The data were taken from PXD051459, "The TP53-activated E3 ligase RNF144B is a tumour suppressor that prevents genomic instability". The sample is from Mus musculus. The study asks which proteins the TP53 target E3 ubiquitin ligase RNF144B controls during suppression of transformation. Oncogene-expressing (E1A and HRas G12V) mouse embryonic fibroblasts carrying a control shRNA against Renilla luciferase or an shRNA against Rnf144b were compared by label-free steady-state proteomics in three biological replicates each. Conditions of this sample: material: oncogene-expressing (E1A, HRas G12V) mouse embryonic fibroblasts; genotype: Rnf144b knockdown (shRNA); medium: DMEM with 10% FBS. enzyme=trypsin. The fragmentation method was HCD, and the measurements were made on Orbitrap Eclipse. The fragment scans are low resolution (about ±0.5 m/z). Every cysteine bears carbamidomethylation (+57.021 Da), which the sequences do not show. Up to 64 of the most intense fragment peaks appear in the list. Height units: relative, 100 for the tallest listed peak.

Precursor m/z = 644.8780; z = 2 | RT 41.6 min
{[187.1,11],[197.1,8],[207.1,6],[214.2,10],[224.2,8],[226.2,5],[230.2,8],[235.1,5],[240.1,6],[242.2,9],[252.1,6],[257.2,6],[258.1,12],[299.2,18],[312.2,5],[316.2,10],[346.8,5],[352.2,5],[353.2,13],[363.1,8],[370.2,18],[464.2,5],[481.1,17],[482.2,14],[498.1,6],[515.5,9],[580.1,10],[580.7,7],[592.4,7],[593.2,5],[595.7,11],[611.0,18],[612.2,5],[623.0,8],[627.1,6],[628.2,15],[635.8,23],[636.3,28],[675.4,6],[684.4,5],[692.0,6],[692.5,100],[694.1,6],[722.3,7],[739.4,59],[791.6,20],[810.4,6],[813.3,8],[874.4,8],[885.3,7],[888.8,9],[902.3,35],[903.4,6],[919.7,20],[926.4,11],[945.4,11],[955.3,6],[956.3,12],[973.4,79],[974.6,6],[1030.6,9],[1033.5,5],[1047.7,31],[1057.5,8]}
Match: QLQQVPGLLHR
Assignment confidence: near certain, 98%
Lower-ranked matches: none
Molecular formula: C57H97N19O15
Calculated mass: 1287.7412 Da
Precursor mass error: +0.2 ppm
Bonds covered: 5 of 10
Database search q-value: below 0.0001
Protein match: Tubulin--tyrosine ligase-like protein 12 (Ttll12, Q3UDE2)
Species: Mus musculus
Measured neutral mass: 1287.741 Da
Residues whose order the peaks leave open: Q1-L2, P6-L9, H10-R11
Peaks accounted for:
- y2, 312.2
- y6, 692.5
- y6 2+, 346.8
- y7, 791.6
- y8, 919.7
- y9, 1047.7
- b2, 242.2
- b3, 370.2
- y6-NH3, 675.4
- y9-NH3, 1030.6
- b2-H2O, 224.2
- b3-NH3, 353.2
- a2, 214.2
- parent-H2O 2+, 635.8